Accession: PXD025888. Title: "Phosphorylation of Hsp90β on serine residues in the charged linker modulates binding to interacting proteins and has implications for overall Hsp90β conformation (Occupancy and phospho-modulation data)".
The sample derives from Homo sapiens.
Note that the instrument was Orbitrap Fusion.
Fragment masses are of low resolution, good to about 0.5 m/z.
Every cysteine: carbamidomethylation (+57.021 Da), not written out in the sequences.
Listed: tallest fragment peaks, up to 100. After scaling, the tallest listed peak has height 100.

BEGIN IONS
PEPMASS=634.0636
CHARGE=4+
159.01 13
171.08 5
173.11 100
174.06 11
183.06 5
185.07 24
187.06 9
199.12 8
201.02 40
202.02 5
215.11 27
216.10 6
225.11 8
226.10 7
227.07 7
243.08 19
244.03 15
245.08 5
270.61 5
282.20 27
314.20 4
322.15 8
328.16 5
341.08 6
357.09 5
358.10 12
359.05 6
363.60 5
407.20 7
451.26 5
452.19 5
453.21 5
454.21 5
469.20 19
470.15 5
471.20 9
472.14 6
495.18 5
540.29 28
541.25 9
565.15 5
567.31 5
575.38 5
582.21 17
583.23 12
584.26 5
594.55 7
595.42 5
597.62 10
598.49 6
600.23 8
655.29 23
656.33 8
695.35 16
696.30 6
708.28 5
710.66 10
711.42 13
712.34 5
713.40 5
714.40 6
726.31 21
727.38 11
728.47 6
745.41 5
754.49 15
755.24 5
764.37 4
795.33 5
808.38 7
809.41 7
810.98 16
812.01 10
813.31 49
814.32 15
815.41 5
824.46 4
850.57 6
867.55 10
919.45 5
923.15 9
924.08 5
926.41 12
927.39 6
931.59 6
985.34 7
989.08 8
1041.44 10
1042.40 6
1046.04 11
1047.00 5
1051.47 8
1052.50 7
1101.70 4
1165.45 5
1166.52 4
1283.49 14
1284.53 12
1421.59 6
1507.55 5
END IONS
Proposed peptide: SLLENDQLLSHGGQDLSADAFHR(+10) (almost certain)
Modifications: a heavy SILAC label on R23
Elemental formula: C101[13C]6H167N29[15N]4O38
Calculated monoisotopic mass: 2532.2232 Da
Bond coverage: 18 of 22
Order not shown by the fragments: S1-L2, D6-Q7, G12-Q14
Fragment annotation: 173.11 (a2+) | 183.06 (b2-H2O+) | 185.07 (y1+) | 201.02 (b2+) | 270.61 (y4++) | 314.20 (b3+) | 322.15 (y2+) | 328.16 (y5++) | 363.60 (y6++) | 407.20 (y7++) | 451.26 (y3-H2O+) | 452.19 (y3-NH3+) | 469.20 (y3+) | 470.15 (y3+ iso1) | 540.29 (y4+) | 541.25 (y4+ iso1) | 655.29 (y5+) | 656.33 (y5+ iso1) | 708.28 (y6-H2O+) | 710.66 (y13++) | 726.31 (y6+) | 727.38 (y6+ iso1) | 754.49 (y14++) | 810.98 (y15++) | 813.31 (y7+) | 814.32 (y7+ iso1) | 867.55 (y16++) | 926.41 (y8+) | 927.39 (y8+ iso1) | 989.08 (y18++) | 1041.44 (y9+) | 1042.40 (y9+ iso1) | 1046.04 (y19++) | 1283.49 (y12+) | 1284.53 (y12+ iso1) | 1507.55 (y14+)